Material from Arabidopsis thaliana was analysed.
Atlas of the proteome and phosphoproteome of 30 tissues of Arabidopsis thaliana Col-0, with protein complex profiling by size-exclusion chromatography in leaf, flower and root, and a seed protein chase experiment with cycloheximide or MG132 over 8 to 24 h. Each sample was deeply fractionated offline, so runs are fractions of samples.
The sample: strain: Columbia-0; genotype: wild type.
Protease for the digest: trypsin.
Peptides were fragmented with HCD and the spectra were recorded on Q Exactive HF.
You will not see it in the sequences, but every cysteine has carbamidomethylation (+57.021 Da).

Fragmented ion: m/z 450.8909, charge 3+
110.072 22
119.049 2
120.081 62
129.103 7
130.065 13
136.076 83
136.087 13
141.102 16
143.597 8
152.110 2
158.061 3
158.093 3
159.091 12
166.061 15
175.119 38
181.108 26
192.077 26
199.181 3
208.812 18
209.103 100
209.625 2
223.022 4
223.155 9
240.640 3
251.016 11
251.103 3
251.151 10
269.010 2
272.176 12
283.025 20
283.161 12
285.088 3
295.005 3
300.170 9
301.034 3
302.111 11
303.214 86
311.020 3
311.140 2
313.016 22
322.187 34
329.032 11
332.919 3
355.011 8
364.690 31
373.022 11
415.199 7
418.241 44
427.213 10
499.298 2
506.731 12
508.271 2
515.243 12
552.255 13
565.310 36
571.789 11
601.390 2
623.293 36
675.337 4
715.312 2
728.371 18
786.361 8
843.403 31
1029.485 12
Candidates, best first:
- AHIWDYFDKR 0.99
PTMs: none; Monoisotopic mass: 1349.6517 Da; Error: -0.6 ppm; Matched intensity: 78%; Precursor neutral mass: 1349.651 Da; Order taken from the database: none
Fragment matches:
| m/z | ion |
|---|---|
| 209.103 | b2 |
| 303.214 | y2 |
| 136.076 | imm. Y |
| 120.081 | imm. F |
| 418.241 | y3 |
| 175.119 | y1 |
| 565.310 | y4 |
| 623.293 | b5 |
| 322.187 | b3 |
| 364.690 | y5²⁺ |
| 843.403 | y6 |
| 181.108 | a2 |
| 110.072 | imm. H |
| 728.371 | y5 |
| 552.255 | int. HIWD |
| 1029.485 | y7 |
| 515.243 | y7²⁺ |
| 506.731 | y7-NH3²⁺ |
| 272.176 | int. IW-CO |
| 283.161 | y4²⁺ |
| 159.091 | imm. W |
| 302.111 | int. WD |
| 571.789 | y8²⁺ |
| 427.213 | y9³⁺ |
| 251.151 | int. HI |
| 223.155 | int. HI-CO |
| 300.170 | int. IW |
| 786.361 | b6 |
| 143.597 | y2-NH3²⁺ |
| 415.199 | int. IWD |
| 158.093 | y1-NH3 |
| 508.271 | b4 |
| 311.140 | int. YF |
| 152.110 | y2²⁺ |
| 209.625 | y3²⁺ |